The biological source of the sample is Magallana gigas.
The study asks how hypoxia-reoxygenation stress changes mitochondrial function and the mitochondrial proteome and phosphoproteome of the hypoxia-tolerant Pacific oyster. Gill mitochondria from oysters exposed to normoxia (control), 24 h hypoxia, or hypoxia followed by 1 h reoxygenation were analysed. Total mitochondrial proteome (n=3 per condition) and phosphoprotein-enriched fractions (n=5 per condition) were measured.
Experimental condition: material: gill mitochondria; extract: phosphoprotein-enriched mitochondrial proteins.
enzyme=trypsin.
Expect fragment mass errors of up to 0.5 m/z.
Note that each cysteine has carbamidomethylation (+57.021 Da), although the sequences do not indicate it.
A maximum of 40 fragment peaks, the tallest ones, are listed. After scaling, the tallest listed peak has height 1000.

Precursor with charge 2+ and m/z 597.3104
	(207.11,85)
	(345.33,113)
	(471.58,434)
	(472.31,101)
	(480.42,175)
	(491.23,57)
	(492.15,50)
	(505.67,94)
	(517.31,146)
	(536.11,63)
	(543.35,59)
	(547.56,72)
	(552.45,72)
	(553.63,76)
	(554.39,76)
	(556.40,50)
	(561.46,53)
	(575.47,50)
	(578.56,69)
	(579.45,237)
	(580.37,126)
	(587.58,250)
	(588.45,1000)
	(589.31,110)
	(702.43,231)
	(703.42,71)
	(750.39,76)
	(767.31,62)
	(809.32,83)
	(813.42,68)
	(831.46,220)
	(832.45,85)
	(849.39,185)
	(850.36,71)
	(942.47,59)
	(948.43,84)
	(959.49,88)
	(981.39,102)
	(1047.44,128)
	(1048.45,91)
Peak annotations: 345.33 [y3]; 517.31 [y5]; 702.43 [y7]; 831.46 [y8]; 959.49 [y9]; 480.42 [y9^2]; 849.39 [b8]; 948.43 [b9]; 1047.44 [b10]; 813.42 [y8-H2O]; 942.47 [y9-NH3]; 471.58 [y9-H2O^2]; 207.11 [a2]; 588.45 [precursor-H2O^2]; 703.42 [y7 13C]; 832.45 [y8 13C]; 850.36 [b8 13C]; 1048.45 [b10 13C]
Candidates:
1. SFQEGKGDVVK (prob. 99%)
Formula: C52H84N14O18; Explained intensity: 63%; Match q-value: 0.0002; Measured neutral mass: 1192.606 Da; Order not fixed by the main ion series: S1-F2, G5-K6, G7-D8